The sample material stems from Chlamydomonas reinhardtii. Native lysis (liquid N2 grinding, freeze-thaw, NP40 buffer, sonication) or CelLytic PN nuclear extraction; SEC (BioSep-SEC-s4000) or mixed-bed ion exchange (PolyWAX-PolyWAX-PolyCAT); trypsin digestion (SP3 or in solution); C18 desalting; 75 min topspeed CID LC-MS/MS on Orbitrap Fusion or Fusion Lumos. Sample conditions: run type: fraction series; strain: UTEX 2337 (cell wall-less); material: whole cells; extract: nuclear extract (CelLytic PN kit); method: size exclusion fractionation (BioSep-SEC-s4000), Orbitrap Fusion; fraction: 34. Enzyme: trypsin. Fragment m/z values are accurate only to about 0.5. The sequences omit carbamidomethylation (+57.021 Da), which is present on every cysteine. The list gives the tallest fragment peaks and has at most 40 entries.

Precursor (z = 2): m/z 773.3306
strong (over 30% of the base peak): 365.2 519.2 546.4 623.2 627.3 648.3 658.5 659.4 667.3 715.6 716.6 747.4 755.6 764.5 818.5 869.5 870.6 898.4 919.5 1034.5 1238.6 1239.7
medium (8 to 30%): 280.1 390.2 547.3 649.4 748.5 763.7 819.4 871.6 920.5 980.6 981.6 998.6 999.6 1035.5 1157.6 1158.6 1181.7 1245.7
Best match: CFGFDTAVEESQR, confident
PTMs: only the fixed ones
Chemical formula: C65H96N18O24S
Matched intensity: 53%
Cleavages seen: 9 of 12
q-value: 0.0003
Taxon: Chlamydomonas reinhardtii
Ions assigned: {"390.2": "y(3)", "519.2": "y(4)", "648.3": "y(5)", "747.4": "y(6)", "818.5": "y(7)", "919.5": "y(8)", "1034.5": "y(9)", "1181.7": "y(10)", "1238.6": "y(11)", "365.2": "b(3)", "627.3": "b(5)", "898.4": "b(8)", "280.1": "a(2)", "764.5": "parent-H2O++", "649.4": "y(5) isotope", "748.5": "y(6) isotope", "819.4": "y(7) isotope", "920.5": "y(8) isotope", "1035.5": "y(9) isotope", "1239.7": "y(11) isotope"}